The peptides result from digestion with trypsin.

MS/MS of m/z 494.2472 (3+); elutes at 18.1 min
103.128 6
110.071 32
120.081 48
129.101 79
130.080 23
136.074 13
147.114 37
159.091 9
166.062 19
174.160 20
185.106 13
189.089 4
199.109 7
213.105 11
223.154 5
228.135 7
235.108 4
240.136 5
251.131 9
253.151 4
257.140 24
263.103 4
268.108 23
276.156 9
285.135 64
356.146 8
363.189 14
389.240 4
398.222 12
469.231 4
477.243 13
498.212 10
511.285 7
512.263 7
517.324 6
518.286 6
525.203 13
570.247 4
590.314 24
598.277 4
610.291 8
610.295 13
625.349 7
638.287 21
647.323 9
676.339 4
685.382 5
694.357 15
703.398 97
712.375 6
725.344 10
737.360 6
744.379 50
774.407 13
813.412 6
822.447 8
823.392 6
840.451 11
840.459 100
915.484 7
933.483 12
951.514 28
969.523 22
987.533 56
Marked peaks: 110.07: imm. H, 129.10: y1-18, 147.11: y1, 189.09: a2, 251.13: y4-17^2+, 263.10: b5^2+, 276.16: y2, 389.24: y3, 518.29: y4, 525.20: b5, 610.30: a6, 638.29: b6, 647.32: y5, 737.36: b7, 744.38: y6
Peptide call: TDNHGIVPEELEK, probability 0.99
Theoretical neutral mass: 1479.7205 Da; Error: -0.5 ppm; Intensity explained: 26%; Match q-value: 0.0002; Observed mass: 1479.720 Da